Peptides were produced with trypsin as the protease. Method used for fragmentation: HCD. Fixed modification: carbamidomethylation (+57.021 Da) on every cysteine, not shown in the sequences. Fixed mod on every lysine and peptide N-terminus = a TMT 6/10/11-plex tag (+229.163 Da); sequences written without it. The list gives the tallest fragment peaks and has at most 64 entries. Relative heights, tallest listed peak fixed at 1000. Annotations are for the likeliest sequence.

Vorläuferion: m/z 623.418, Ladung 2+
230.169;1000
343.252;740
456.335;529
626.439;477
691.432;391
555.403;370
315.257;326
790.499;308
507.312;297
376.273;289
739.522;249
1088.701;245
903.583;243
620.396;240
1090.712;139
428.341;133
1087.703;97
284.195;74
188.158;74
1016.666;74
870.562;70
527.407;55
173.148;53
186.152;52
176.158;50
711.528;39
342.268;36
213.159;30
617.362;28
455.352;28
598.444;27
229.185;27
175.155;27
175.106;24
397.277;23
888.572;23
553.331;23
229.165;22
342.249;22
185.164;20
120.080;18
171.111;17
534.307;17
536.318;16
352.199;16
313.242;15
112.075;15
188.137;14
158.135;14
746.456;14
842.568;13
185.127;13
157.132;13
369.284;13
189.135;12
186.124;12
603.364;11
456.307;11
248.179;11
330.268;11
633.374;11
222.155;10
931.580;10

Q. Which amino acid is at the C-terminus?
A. That is lysine (K).

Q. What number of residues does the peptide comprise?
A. A total of 7 residues.

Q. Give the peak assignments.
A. {"y1": 376.273, "y2": 507.312, "y3": 620.396, "y4": 691.432, "y5": 790.499, "y6": 903.583, "b1": 343.252, "b2": 456.335, "b3": 555.403, "b4": 626.439, "b5": 739.522, "b6": 870.562, "y3-NH3": 603.364, "a1": 315.257, "a2": 428.341, "a3": 527.407, "a4": 598.444, "a5": 711.528, "a6": 842.568, "AL-CO internal": 157.132, "VA internal": 171.111, "AL internal": 185.127, "IV-CO internal": 185.164, "IV internal": 213.159, "IVA internal": 284.195, "IVAL internal": 397.277, "cleaved tag": 230.169}

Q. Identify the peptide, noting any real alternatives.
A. LIVALMK
Conf.: 98%